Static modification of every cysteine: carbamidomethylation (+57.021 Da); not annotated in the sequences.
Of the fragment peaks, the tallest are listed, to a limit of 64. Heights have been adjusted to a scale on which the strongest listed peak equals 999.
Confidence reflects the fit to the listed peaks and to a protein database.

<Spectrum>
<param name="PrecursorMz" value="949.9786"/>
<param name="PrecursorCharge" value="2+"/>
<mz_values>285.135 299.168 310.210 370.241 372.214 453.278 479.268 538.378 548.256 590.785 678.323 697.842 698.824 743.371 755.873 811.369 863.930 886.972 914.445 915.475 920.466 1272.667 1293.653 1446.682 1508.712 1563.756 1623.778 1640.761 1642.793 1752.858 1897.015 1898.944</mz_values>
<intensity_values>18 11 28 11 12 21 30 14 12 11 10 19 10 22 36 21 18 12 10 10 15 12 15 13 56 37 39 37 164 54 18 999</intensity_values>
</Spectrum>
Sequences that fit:
#1 AGKPVICATQMLESMIK, carrying a sodium ion in place of a proton (+21.982 Da) at an undetermined site: 0.40
Peaks accounted for:
p: 1898.94
y14: 1642.79
b14: 1508.71
b16: 1752.86
b15-H2O 2+: 811.37
b5: 453.28
y12: 1446.68
y16 2+: 914.45

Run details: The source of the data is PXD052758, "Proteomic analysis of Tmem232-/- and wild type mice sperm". Organism(s): Mus musculus. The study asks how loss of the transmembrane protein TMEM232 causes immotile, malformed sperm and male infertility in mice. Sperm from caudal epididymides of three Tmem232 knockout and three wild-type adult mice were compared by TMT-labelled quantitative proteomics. Enzyme: trypsin. MS used: timsTOF Pro. The software merged each recognised isotope cluster into one peak at charge 1.